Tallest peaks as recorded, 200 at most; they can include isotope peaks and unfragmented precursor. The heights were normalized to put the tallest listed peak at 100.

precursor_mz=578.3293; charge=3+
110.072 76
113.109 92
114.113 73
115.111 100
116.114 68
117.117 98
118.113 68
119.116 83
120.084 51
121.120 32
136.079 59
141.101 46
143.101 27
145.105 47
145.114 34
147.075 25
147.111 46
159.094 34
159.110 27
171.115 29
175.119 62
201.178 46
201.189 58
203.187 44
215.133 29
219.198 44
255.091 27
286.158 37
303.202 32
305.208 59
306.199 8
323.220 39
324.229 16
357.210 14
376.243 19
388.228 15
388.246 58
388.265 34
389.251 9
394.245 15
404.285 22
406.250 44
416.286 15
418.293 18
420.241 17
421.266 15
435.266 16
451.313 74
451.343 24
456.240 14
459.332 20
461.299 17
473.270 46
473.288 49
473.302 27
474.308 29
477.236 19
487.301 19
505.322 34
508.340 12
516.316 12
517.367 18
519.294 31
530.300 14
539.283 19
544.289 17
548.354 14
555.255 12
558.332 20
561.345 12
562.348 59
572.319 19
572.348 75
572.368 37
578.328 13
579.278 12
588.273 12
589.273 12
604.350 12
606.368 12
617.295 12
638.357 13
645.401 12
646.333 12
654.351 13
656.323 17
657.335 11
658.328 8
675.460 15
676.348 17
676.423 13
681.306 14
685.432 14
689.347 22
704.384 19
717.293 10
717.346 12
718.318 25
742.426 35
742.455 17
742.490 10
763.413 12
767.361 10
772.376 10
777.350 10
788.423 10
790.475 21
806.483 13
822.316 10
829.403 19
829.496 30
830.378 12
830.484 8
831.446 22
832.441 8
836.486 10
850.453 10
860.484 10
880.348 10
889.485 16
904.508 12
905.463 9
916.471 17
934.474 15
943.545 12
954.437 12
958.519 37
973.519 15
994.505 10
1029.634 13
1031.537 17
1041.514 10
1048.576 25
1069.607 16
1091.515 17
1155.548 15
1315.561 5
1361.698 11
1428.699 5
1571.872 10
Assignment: [iTRAQ8plex]-TVGLDNSGLVGLQR
Posterior probability: 99%
Monoisotopic mass: 1731.9786 Da
Share of listed intensity explained: 31%
Cleavages seen: 9 of 13
Protein: t-SNARE coiled-coil homology domain-containing protein (Ahy_A01g004673, A0A445EWR8)
Location: 132-145
Taxon: Arachis hypogaea
Neutral mass: 1731.966 Da
Fragment assignments: {"115.11": "tag reporter", "117.12": "tag reporter", "113.11": "tag reporter", "119.12": "tag reporter", "572.35": "y5", "114.11": "tag reporter", "116.11": "tag reporter", "118.11": "tag reporter", "175.12": "y1", "562.35": "b3", "473.29": "y4", "406.25": "y8-H2O²⁺", "505.32": "b2", "121.12": "tag reporter", "829.50": "y8", "1048.58": "b8", "790.48": "b5", "572.32": "parent-H2O³⁺", "742.46": "y7", "1031.54": "b8-NH3", "973.52": "b7-H2O", "685.43": "y6", "943.55": "y9", "904.51": "b6", "1041.51": "y10-NH3"}

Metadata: The biological material was derived from Arachis hypogaea. The sample: run type: fraction series; material: shell; extract: high-pH reversed-phase peptide fraction; itraq channels: mixed treatment conditions. The digest was prepared with trypsin. Which instrument? TripleTOF 5600.